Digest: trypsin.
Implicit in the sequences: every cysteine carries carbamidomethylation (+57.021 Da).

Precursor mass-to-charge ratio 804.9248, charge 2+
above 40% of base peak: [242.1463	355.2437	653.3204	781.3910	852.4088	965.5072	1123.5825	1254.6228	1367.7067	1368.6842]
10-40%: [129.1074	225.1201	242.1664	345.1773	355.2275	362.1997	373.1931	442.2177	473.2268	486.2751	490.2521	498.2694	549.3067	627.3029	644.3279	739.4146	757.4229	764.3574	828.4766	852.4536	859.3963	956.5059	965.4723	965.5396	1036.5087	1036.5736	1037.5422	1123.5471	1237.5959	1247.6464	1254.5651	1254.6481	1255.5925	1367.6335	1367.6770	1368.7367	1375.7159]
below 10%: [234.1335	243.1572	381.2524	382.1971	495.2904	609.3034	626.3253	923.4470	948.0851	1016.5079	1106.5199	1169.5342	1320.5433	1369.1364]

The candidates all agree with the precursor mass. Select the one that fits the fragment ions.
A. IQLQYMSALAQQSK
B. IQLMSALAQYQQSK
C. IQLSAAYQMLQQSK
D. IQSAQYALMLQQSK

The answer is B, IQLMSALAQYQQSK. Counting the matched b and y ions gives 7 for A, 16 for B, 7 for C and 5 for D.

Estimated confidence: 99%
Fragment assignments:
ion	m/z
b2-NH3	225.12
b2	242.15
y3-NH3	345.18
b3	355.23
y3	362.20
int(QLM)	373.19
y4-NH3	473.23
b4	486.28
b6-H2O	626.33
y5	653.32
b7-H2O	739.41
b7	757.42
y6-NH3	764.36
y6	781.39
b8	828.48
y7	852.41
b9	956.51
y8	965.51
y10	1123.58
y11-NH3	1237.60
b11	1247.65
y11	1254.62
y12	1367.71
b12	1375.72